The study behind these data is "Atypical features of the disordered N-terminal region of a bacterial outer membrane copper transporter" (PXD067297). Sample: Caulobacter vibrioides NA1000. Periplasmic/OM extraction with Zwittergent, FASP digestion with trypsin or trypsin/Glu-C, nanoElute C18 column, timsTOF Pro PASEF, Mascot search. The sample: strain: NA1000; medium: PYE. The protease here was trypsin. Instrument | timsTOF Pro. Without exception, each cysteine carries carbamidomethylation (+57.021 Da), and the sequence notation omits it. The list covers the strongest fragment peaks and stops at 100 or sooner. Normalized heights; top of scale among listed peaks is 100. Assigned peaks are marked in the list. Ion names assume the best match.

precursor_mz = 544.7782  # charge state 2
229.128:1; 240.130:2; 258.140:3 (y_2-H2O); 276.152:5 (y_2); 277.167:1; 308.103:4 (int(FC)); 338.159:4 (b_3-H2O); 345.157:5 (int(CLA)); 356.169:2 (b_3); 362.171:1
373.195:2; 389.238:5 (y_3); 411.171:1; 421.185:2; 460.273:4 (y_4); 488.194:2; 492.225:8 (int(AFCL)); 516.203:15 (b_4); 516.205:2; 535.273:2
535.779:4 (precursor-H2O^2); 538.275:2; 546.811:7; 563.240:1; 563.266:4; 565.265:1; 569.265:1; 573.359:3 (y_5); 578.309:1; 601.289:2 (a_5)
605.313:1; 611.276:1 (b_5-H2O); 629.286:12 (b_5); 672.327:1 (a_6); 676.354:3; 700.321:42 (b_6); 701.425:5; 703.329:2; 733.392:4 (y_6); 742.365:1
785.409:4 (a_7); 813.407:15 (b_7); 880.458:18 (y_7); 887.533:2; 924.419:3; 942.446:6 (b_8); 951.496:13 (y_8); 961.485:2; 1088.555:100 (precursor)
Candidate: HAFCLAIEK, 99%
Modified residues: only the fixed ones
Molecular formula: C49H77N13O13S
Calculated monoisotopic mass: 1087.5485 Da
Precursor mass error: -6.1 ppm
Intensity explained: 84%
Cleavages seen: 8 of 8
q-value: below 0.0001
Species: Caulobacter vibrioides
Order not fixed by the main ion series: none